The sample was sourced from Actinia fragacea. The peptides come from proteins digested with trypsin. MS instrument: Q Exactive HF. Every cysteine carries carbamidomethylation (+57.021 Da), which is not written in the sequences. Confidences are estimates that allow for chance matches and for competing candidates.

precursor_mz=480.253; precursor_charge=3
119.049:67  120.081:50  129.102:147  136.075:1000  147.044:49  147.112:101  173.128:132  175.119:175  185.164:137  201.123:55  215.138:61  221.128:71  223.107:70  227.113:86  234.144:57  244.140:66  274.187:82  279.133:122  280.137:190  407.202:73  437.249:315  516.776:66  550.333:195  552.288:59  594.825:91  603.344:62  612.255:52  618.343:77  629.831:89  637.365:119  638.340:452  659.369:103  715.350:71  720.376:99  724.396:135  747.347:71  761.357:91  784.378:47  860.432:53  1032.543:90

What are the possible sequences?
YSRPPNSSLYVR
Conf.: 99%
Close rivals: none

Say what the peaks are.
mz,ion
136.075,imm. Y
173.128,int. SL-28
175.119,y1
201.123,int. SL
223.107,a2
244.140,int. SR
274.187,y2
407.202,b3
437.249,y3
516.776,y9^2+
550.333,y4
594.825,y10^2+
629.831,y11-17^2+
637.365,y5
638.340,y11^2+
715.350,b6
724.396,y6
784.378,b7-18
1032.543,y9

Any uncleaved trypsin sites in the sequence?
None present.

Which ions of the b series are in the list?
b3 and b6.

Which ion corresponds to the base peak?
At m/z 136.075: imm. Y, corresponding to the immonium ion of tyrosine.

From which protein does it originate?
Serine/arginine-rich splicing factor 10 (LOC116305439, A0A6P8IZL3, Actinia tenebrosa), residues 4 to 15.